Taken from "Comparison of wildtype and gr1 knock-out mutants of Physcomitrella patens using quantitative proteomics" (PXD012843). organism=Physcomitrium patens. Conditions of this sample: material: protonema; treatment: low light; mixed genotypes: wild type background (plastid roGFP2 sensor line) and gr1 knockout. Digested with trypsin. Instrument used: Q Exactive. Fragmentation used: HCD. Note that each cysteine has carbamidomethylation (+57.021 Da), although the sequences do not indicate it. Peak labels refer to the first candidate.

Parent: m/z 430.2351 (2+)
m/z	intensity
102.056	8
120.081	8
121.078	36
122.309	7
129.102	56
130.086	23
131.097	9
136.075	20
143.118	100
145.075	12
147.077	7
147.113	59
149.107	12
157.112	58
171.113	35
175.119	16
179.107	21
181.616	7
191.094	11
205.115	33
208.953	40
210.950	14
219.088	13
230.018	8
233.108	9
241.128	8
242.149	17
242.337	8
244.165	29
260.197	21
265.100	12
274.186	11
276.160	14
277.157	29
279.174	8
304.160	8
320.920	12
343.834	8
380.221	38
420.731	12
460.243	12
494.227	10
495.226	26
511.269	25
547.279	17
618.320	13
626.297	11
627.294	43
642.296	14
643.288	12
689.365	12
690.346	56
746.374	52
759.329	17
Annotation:
175.12,y1
460.24,y4
547.28,y5
618.32,y6
689.37,y7
746.37,y8
171.11,b2
242.15,b3
143.12,a2
102.06,imm. E
Sequences that fit:
  IGAASEVGR [99%]
Formula: C35H62N12O13
Theoretical neutral mass: 858.4559 Da
Precursor error: -0.3 ppm
Explained intensity: 24%
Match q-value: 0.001
Stretches of unproven order: E6-G8